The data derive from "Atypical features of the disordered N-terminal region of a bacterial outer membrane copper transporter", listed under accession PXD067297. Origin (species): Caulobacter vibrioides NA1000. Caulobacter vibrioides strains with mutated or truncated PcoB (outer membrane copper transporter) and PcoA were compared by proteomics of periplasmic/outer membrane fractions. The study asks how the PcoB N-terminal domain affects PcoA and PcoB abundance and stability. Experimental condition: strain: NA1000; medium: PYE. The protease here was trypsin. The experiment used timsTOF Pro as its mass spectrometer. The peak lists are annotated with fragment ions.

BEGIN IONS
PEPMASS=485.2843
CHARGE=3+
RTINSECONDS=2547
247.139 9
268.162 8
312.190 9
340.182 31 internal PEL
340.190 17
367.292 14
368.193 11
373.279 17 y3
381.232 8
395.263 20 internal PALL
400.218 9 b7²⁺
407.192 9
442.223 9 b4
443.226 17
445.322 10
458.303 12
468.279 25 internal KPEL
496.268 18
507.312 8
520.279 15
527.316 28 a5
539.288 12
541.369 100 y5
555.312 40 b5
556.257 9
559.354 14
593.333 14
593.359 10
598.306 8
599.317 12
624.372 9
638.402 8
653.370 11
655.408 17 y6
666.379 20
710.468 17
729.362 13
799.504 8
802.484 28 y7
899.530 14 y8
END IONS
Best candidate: SKPELPFNPALLK [99%]
Mods: none
Formula: C69H112N16O18
Monoisotopic mass: 1452.8341 Da
Mass error: -2.0 ppm
Share of listed intensity explained: 50%
Bonds covered: 6 of 12
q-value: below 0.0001
Protein match: DNA-directed RNA polymerase subunit alpha (rpoA, B8H4F8)
Residues: 244-256
Precursor neutral mass: 1452.831 Da
Termini: one end was not made by the enzyme